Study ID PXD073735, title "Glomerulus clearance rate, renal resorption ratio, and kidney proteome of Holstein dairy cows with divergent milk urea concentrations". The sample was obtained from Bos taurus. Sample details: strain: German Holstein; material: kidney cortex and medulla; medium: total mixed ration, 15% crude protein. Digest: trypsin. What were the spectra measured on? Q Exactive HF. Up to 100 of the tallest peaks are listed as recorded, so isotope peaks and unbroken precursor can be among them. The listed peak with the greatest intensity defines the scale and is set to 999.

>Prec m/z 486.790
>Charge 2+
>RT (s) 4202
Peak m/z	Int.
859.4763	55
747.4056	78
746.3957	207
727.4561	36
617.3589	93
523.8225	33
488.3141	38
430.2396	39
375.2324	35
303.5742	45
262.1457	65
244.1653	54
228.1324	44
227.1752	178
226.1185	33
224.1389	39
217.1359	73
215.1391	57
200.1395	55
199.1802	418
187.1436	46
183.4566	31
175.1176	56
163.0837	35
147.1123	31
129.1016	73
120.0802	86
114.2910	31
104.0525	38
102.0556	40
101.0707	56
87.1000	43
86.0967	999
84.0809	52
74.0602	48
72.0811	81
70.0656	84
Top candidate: LLEELLSR
How sure: 0.98
Modified residues: none; Chemical formula: C43H77N11O14; Theoretical neutral mass: 971.5651 Da; Explained intensity: 66%; Precursor neutral mass: 971.565 Da
Interpreted peaks: 86.10 imm L/I, 199.18 a2, 746.40 y6, 227.18 b2, 617.36 y5, 747.41 y6 13C, 262.15 y2, 175.12 y1, 859.48 y7, 87.10 imm L/I 13C, 102.06 imm E, 430.24 y7++, 375.23 y3